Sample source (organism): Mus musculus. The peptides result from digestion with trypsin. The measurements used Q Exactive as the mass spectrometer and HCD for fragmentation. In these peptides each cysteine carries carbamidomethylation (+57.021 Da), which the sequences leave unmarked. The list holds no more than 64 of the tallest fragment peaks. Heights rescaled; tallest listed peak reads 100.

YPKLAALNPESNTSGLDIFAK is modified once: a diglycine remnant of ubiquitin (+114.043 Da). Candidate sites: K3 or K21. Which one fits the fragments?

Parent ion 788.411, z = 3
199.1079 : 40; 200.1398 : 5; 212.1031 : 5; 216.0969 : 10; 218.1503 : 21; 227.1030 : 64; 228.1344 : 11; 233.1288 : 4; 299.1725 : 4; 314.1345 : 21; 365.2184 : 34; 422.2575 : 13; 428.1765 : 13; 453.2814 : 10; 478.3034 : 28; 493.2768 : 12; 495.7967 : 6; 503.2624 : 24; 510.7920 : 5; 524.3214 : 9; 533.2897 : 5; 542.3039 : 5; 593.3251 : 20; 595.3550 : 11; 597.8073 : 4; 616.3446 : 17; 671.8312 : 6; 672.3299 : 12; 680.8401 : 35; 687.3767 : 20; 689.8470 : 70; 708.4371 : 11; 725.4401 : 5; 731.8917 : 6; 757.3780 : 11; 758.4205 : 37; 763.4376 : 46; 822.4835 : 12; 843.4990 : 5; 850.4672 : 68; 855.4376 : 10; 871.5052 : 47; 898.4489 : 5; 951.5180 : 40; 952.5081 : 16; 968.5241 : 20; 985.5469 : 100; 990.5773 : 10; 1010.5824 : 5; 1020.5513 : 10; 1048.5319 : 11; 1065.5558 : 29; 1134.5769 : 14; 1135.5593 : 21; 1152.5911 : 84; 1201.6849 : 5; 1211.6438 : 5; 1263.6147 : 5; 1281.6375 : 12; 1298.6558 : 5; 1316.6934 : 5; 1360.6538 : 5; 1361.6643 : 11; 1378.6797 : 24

Answer: K3 (YPK(+114.04)LAALNPESNTSGLDIFAK). Supporting ion data: y13²⁺ at 689.8470, b8 at 985.5469 and y11 at 1152.5911. Fit: K3, not K21.

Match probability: 0.99
Fragment annotation:
199.1079	int. PE-CO
200.1398	y2-H2O
212.1031	int. NP
216.0969	int. NT
218.1503	y2
227.1030	int. PE
228.1344	int. LN
233.1288	a2
299.1725	int. ALN
314.1345	int. PES
365.2184	y3
428.1765	int. NPES
453.2814	int. PK(+114.04)L
478.3034	y4
493.2768	b8²⁺
503.2624	b3
524.3214	int. PK(+114.04)LA
593.3251	y5
595.3550	int. PK(+114.04)LAA
597.8073	b10-NH3²⁺
616.3446	b4
680.8401	y13-H2O²⁺
687.3767	b5
689.8470	y13²⁺
708.4371	int. PK(+114.04)LAAL
758.4205	b6
763.4376	y7
850.4672	y8
871.5052	b7
951.5180	y9
968.5241	b8-NH3
985.5469	b8
1048.5319	y10-NH3
1065.5558	y10
1134.5769	y11-H2O
1135.5593	y11-NH3
1152.5911	y11
1211.6438	b10
1263.6147	y12-H2O
1281.6375	y12
1361.6643	y13-NH3
1378.6797	y13